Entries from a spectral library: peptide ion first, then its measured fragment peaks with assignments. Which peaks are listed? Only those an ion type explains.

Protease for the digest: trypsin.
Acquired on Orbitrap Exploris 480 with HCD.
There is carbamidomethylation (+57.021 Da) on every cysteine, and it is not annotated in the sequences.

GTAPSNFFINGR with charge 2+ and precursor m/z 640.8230
120.0808  171 "immonium F"
141.0658  329 "b2-H2O"
141.1022  74 "int. AP-CO"
157.0968  151 "int. PS-CO"
159.0762  137 "b2"
167.0813  197 "int. PS-H2O"
169.0967  67 "int. AP"
175.1185  114 "y1"
185.0920  227 "int. PS"
212.1026  438 "b3-H2O"
232.1403  102 "y2"
281.1242  86 "int. PSN-H2O"
299.1342  150 "int. PSN"
346.1827  251 "y3"
446.2011  104 "int. PSNF"
459.2673  307 "y4"
517.2582  60 "y9-H2O^2"
517.7549  120 "y9-NH3^2"
526.2687  862 "y9^2"
561.7869  142 "y10^2"
606.3348  659 "y5"
753.4030  446 "y6"
867.4470  440 "y7"
954.4787  653 "y8"
1051.5310  999 "y9"
1122.5729  101 "y10"
Probability correct: 0.99

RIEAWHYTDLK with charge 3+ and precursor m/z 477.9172
102.0550  74 "immonium E"
110.0712  512 "immonium H"
129.1022  920 "y1-H2O"
130.0862  308 "y1-NH3"
136.0756  307 "immonium Y"
147.1127  633 "y1"
159.0918  183 "immonium W"
201.1231  200 "int. DL-CO"
229.1176  158 "int. DL"
242.1861  108 "y2-H2O"
260.1965  912 "y2"
380.1433  83 "int. YTD"
397.2084  373 "b6^2"
399.2371  72 "b3"
470.2697  186 "b4"
476.2723  73 "y4"
517.2039  91 "int. HYTD"
529.2578  85 "b8^2"
577.7715  163 "b9-H2O^2"
586.7768  999 "b9^2"
628.3575  117 "a5"
639.3340  251 "y5"
656.3474  322 "b5"
776.3901  94 "y6"
793.4098  213 "b6"
Probability correct: 0.99